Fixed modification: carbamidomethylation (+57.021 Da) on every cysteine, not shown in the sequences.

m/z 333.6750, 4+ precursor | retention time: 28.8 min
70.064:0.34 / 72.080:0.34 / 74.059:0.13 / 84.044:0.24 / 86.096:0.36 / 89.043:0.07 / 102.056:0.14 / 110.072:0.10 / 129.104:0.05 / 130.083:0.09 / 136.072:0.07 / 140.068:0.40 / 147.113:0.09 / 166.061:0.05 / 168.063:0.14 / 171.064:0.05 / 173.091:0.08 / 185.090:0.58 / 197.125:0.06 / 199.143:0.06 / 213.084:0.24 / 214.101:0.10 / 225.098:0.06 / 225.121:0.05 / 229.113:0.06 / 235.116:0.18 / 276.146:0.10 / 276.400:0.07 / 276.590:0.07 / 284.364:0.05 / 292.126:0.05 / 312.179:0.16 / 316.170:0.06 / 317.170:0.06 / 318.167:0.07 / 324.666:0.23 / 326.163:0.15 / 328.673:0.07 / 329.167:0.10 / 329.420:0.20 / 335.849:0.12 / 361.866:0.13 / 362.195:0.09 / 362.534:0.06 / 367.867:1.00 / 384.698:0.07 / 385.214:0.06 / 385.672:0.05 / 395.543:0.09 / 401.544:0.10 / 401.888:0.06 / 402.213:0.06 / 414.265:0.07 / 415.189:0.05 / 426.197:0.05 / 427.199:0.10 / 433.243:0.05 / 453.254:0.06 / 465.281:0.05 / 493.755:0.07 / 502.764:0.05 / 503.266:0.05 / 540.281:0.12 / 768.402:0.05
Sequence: ETPHVVELDHR
Chance of being right: 98%
PTMs: none; Formula: C57H90N18O19; Error: +5.9 ppm; Explained intensity: 56%; Cleavages seen: 7 of 10; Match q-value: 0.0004; Source protein: Glutaredoxin domain-containing protein (L484_024302, W9QHE7); Residues: 69-79; Neutral mass: 1330.671 Da; Residues the ladder does not order: H4-V5, V6-E7, H10-R11
Fragment ions: [(312.179, "y2"), (427.199, "y3"), (214.101, "y3++"), (540.281, "y4"), (768.402, "y6"), (384.698, "y6++"), (502.764, "y8++"), (367.867, "y9+++"), (276.146, "y9++++"), (401.544, "y10+++"), (326.163, "y5-H2O++"), (493.755, "y8-H2O++"), (213.084, "b2-H2O"), (102.056, "a1"), (329.167, "prec-H2O++++"), (329.420, "prec-NH3++++"), (199.143, "internal-VV"), (235.116, "internal-PH"), (70.064, "P immonium"), (72.080, "V immonium"), (74.059, "T immonium"), (84.044, "E-H2O immonium"), (86.096, "L/I immonium"), (110.072, "H immonium"), (276.400, "y9++++ isotope"), (503.266, "y8++ isotope")]

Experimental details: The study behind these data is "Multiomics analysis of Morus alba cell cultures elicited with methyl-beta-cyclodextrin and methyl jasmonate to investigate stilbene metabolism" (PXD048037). Material from Morus alba was analysed. Lyophilized cells washed, phenol protein extraction, methanol/ammonium acetate precipitation, trypsin digestion, C18 cleanup; Agilent 1290 UHPLC with AdvanceBio Peptide mapping column, 3-40% ACN gradient, 6550 iFunnel Q-TOF, Auto MS/MS top 20, label-free. Recorded for this sample: material: suspension culture cells; extract: total protein, phenol extraction, tryptic digest. Protein digestion was performed with trypsin. Instrument used: 6550 iFunnel Q-TOF LC/MS. Fragmentation used: CID.